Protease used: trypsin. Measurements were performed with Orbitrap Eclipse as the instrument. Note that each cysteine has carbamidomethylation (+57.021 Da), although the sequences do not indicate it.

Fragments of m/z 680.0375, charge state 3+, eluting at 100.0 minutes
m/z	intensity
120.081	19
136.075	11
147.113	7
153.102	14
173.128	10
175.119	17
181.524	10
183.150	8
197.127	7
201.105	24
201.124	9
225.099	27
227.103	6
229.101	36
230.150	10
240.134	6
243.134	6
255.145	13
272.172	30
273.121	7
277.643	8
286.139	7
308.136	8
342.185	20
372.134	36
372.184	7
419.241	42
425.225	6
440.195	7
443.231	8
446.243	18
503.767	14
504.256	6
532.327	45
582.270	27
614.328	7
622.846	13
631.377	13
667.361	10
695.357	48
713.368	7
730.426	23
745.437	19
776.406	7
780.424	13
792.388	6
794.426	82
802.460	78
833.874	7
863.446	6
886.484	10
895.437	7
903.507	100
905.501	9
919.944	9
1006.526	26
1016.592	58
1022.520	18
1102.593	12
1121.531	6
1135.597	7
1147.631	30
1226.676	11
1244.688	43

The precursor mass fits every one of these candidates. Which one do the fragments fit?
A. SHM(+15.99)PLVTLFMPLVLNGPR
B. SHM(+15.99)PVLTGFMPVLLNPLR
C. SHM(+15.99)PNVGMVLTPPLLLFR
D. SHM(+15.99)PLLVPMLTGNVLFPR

D fits best. Compare the matched b and y ions: 6 for A, 3 for B, 3 for C and 19 for D.

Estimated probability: 99%
Fragment annotation: 120.081 immonium F | 175.119 y1 | 197.127 int. VP | 201.105 int. PM-CO | 225.099 b2 | 229.101 int. PM | 255.145 y2-NH3 | 272.172 y2 | 273.121 int. TGN | 308.136 b3-CH4SO | 342.185 int. PML | 372.134 b3 | 419.241 y3 | 443.231 int. PMLT | 446.243 b8²⁺ | 532.327 y4 | 582.270 b5 | 614.328 y11-NH3²⁺ | 622.846 y11²⁺ | 667.361 a6 | 695.357 b6 | 730.426 b7-CH4SO | 745.437 y6 | 794.426 b7 | 802.460 y7 | 886.484 y8-NH3 | 903.507 y8 | 1016.592 y9 | 1022.520 b9 | 1135.597 b10 | 1147.631 y10 | 1226.676 y11-H2O | 1244.688 y11